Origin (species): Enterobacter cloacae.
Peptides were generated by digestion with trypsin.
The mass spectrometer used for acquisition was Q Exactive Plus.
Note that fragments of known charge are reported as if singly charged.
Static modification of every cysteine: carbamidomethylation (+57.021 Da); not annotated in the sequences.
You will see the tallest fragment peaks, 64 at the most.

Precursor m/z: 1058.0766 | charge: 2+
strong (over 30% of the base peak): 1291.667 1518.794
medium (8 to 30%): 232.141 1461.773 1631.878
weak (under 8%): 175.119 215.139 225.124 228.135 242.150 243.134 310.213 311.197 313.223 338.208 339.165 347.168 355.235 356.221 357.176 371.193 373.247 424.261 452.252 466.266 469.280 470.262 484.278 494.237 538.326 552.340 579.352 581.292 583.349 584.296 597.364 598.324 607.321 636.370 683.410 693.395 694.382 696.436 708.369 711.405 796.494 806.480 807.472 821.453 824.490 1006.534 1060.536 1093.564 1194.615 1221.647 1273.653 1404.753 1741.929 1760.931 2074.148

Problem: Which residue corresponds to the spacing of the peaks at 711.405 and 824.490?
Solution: The spacing comes out at 113.085. That corresponds to leucine or isoleucine (L/I), residue mass 113.084.

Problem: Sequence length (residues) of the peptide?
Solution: Peptide length = 20 residues.

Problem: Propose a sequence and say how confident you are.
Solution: ELLQLGGLPTSGQITLFDGR (confidence 99%)

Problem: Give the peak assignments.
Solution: y_1 = 175.119 | a_2 = 215.139 | b_2-H2O = 225.124 | internal-LGG = 228.135 | y_2 = 232.141 | internal-LQ = 242.150 | b_2 = 243.134 | b_3-H2O = 338.208 | y_3 = 347.168 | internal-LLQ = 355.235 | b_3 = 356.221 | b_4-H2O = 466.266 | b_4 = 484.278 | y_4 = 494.237 | b_5-H2O = 579.352 | b_5 = 597.364 | y_5 = 607.321 | b_6-H2O = 636.370 | a_7 = 683.410 | b_7-H2O = 693.395 | b_7-NH3 = 694.382 | y_6 = 708.369 | b_7 = 711.405 | a_8 = 796.494 | b_8-H2O = 806.480 | y_7 = 821.453 | b_8 = 824.490 | y_9 = 1006.534 | y_10 = 1093.564 | y_11 = 1194.615 | y_12-H2O = 1273.653 | y_12 = 1291.667 | y_13 = 1404.753 | y_14 = 1461.773 | y_15 = 1518.794 | y_16 = 1631.878 | y_17-H2O = 1741.929

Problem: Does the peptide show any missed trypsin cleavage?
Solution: There are none.

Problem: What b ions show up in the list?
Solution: b2, b3, b4, b5, b7 and b8.

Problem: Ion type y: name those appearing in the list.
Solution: y1, y2, y3, y4, y5, y6, y7, y9, y10, y11, y12, y13, y14, y15 and y16.

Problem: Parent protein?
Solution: DNA-directed RNA polymerase subunit beta (rpoB, A0A3R8YZ93), residues 1197 to 1216 (other genes whose proteins hold it: 1).